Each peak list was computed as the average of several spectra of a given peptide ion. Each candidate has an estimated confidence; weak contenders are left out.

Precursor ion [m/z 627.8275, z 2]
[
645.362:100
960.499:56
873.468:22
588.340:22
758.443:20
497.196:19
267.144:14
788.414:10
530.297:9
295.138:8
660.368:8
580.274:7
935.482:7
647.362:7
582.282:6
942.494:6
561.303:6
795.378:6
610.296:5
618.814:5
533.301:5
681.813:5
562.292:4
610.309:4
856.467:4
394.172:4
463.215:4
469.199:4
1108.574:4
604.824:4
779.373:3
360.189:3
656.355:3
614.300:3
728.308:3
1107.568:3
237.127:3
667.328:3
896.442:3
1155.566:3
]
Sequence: FFSDIGGATAIR (confidence 99%)
Mods: none | Matched intensity: 69% | Bonds covered: 6 of 11 | Residues the ladder does not order: G7-R12
Ion assignments: 267.144 (a2); 295.138 (b2); 463.215 (internal FSDI); 469.199 (a4); 497.196 (b4); 588.340 (y6); 618.814 (precursor-H2O^2+); 645.362 (y7); 758.443 (y8); 873.468 (y9); 942.494 (y10-H2O); 960.499 (y10); 1107.568 (y11); 1108.574 (y11 isotope)

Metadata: Organism: Zea mays. The technique used to fragment the peptides was CID.